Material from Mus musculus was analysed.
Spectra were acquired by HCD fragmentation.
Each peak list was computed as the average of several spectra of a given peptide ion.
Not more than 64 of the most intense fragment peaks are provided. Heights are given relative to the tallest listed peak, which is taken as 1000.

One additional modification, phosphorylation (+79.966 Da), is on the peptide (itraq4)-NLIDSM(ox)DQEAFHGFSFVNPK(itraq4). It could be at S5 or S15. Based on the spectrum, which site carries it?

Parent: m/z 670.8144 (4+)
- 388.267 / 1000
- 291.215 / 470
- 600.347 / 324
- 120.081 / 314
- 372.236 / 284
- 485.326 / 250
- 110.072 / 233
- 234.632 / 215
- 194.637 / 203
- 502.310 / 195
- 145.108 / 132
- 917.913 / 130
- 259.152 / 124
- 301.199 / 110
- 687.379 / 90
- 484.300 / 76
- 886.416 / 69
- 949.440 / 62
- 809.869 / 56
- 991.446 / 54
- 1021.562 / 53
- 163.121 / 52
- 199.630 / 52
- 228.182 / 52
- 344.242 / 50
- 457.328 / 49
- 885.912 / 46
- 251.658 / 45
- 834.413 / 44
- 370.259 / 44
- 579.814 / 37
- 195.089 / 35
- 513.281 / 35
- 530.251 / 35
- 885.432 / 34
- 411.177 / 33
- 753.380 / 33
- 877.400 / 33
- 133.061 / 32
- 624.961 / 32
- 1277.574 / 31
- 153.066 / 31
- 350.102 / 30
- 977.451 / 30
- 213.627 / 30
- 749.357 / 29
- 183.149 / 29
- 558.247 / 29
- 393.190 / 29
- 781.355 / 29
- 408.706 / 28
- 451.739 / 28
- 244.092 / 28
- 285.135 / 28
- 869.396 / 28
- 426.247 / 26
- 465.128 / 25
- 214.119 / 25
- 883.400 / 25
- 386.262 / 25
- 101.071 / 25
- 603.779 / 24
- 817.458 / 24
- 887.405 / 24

The ion evidence from b5 at 687.379, b13^2+ at 809.869 and b7 at 949.440 matches a modified S15 and not a modification on S5. Site = S15; peptide = (itraq4)-NLIDSM(ox)DQEAFHGFS(ph)FVNPK(itraq4).

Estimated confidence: almost certain
Fragment assignments: 101.071 [Q immonium], 110.072 [H immonium], 120.081 [F immonium], 145.108 [tag ion], 194.637 [y2^2+], 195.089 [int. HG], 214.119 [int. VN], 244.092 [int. DQ], 251.658 [y3^2+], 259.152 [b1], 285.135 [int. FH], 291.215 [y1], 344.242 [a2], 350.102 [int. DSM(ox)], 370.259 [y2-18], 372.236 [b2], 388.267 [y2], 457.328 [a3], 465.128 [int. DSM(ox)D], 484.300 [y3-18], 485.326 [b3], 502.310 [y3], 579.814 [y9-98^2+], 600.347 [b4], 687.379 [b5], 753.380 [y12-98^2+], 781.355 [b12^2+], 809.869 [b13^2+], 834.413 [b6], 883.400 [b14^2+], 885.432 [b7-64], 917.913 [b15-98^2+], 949.440 [b7], 991.446 [b16-98^2+], 1021.562 [y8-98], 1277.574 [b10]